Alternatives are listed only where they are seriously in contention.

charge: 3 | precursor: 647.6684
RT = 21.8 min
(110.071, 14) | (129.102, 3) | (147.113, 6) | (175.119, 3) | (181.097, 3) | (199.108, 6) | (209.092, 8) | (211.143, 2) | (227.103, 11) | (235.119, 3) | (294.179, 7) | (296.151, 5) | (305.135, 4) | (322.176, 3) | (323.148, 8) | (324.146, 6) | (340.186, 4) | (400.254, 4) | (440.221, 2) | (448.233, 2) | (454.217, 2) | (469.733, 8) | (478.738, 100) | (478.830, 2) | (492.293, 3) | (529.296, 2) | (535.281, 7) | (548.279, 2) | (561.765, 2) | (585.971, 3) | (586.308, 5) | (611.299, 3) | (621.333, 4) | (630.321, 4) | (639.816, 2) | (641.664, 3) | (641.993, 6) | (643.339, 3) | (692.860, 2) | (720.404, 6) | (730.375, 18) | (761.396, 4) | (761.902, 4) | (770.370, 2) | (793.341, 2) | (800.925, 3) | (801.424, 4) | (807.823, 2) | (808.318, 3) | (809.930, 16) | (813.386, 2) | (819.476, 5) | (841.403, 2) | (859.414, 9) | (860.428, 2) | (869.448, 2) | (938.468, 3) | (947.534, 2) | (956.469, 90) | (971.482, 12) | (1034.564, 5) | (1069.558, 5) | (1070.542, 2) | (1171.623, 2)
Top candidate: ANHPHNVHSQVVEAFVR (firm)
Formula: C85H129N29O24; Mass error: +3.5 ppm; Intensity explained: 25%; Protein match: Death domain-containing protein CRADD (Cradd, O88843); Position in protein: 150-166; Species: Mus musculus; Order taken from the database: A1-N2, N6-V7, A14-V16
Interpreted peaks: y1 = 175.119, y4 = 492.293, y5 = 621.333, y6 = 720.404, y7 = 819.476, y8 = 947.534, y9 = 1034.564, y10 = 1171.623, y10²⁺ = 586.308, y12²⁺ = 692.860, y13²⁺ = 761.396, y14²⁺ = 809.930, y15³⁺ = 585.971, b3 = 323.148, b7 = 770.370, b8²⁺ = 454.217, b10²⁺ = 561.765, b11²⁺ = 611.299, y14-H2O²⁺ = 800.925, y14-NH3²⁺ = 801.424, y15-H2O²⁺ = 869.448, b3-H2O = 305.135, prec-H2O³⁺ = 641.664, prec-NH3³⁺ = 641.993, internal PHNV = 448.233, H immonium = 110.071, y13²⁺+i = 761.902

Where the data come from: Sample organism: Mus musculus. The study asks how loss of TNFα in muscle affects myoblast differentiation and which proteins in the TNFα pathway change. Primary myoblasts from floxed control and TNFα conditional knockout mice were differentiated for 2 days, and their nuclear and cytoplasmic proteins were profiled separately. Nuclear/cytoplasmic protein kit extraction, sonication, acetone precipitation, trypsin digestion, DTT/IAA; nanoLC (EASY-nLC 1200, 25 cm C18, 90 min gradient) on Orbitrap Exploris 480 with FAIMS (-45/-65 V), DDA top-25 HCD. Sample details: material: primary myoblasts; genotype: floxed control (Tnf flox); time: 2 days differentiation; extract: cytoplasmic protein fraction. Proteins were digested with trypsin. Instrument = Orbitrap Exploris 480; fragmentation = HCD.